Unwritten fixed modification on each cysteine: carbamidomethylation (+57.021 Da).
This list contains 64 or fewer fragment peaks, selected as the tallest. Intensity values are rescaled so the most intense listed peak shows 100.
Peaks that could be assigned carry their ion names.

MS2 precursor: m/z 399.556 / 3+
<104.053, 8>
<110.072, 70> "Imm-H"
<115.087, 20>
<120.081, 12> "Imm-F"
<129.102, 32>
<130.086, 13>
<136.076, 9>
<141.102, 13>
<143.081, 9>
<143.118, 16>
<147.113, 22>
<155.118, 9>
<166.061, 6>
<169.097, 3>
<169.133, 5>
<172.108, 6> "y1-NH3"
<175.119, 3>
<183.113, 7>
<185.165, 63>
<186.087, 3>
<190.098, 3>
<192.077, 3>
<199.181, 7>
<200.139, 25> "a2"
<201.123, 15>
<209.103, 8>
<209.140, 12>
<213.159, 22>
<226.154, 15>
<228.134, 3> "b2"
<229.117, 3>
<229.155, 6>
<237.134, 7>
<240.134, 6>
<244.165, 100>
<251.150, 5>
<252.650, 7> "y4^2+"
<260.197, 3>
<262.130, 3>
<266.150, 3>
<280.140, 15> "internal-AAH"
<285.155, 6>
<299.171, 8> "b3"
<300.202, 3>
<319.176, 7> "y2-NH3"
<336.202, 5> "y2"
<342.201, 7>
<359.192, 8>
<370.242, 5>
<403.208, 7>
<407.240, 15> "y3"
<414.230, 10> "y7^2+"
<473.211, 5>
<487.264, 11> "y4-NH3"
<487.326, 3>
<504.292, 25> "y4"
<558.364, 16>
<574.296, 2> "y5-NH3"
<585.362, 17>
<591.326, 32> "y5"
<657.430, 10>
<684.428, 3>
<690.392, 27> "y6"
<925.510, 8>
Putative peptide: NLAAHVSPAFR[+14.0157] [90%]
Calculated monoisotopic mass: 1195.6462 Da; Explained intensity: 33%; Cleavages seen: 8 of 10; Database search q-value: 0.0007; Taxon: Neurospora crassa; Order not shown by the fragments: N1-L2, F10-R11

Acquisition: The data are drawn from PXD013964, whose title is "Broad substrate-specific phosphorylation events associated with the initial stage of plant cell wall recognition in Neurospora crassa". Sample organism: Neurospora crassa. Conditions of this sample: strain: FGSC 2489; genotype: wild type; medium: Vogel's salts, pre-grown on 2% sucrose; treatment: glucomannodextrins; dose: 2 mM; time: 2 minute. Proteins were cut into peptides with trypsin. Analysis was carried out on Q Exactive.